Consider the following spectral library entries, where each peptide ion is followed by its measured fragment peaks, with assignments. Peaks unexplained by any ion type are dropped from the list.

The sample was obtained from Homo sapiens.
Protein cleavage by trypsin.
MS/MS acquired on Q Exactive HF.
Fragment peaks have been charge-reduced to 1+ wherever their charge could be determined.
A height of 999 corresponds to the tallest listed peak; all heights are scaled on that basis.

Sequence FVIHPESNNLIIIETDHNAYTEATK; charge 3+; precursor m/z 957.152
1038.492 999 b9
1151.573 693 b10
1264.649 588 b11
1605.760 560 y14
1492.669 515 y13
147.113 412 y1
1034.485 325 y9
497.286 296 b4
247.143 292 b2
469.290 264 a4
897.417 231 y8
576.293 220 b10²⁺
655.299 215 int. PESNNL
1379.571 205 y12
227.102 202 int. PE
1187.061 188 y21²⁺
248.160 188 y2
219.149 181 a2
1377.742 178 b12
783.386 177 y7
1250.561 177 y11
319.195 168 y3
549.282 133 y5
228.134 126 int. NL
201.087 124 int. EA
681.305 107 y12-H2O²⁺
Confidence in the match: 99%

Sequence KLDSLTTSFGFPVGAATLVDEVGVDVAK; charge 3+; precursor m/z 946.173
1188.614 999 y24-NH3²⁺
1030.542 833 y10
201.123 695 y2-NH3
1197.623 657 b11
931.463 568 y9
588.332 546 y6
1050.534 503 b10
254.150 476 int. PVG
1244.670 331 y12
687.400 309 y7
218.150 287 y2
816.438 286 y8
325.187 280 int. PVGA
432.243 276 y4
396.225 271 int. PVGAA
647.831 224 b12²⁺
317.220 182 y3
1143.610 180 y11
344.145 178 int. VDE
371.191 176 int. VGVD
147.113 173 y1
829.421 157 b8-NH3
339.203 134 b3-H2O
Confidence in the match: 99%

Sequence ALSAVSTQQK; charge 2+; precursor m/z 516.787
157.134 999 a2
591.312 610 y5
848.447 594 y8
690.376 385 y6
185.128 355 b2
258.143 340 y2-NH3
504.278 232 y4
254.150 231 b3-H2O
147.113 229 y1
386.203 157 y3-NH3
257.161 155 y2-H2O
325.187 150 b4-H2O
201.123 150 int. LS
761.404 127 y7
159.076 121 int. SA
403.232 113 y3
385.219 109 y3-H2O
275.171 105 y2
212.102 88 int. TQ-H2O
173.130 80 int. LS-CO
183.113 67 int. LS-H2O
230.112 64 int. TQ
187.108 61 int. VS
Confidence in the match: 99%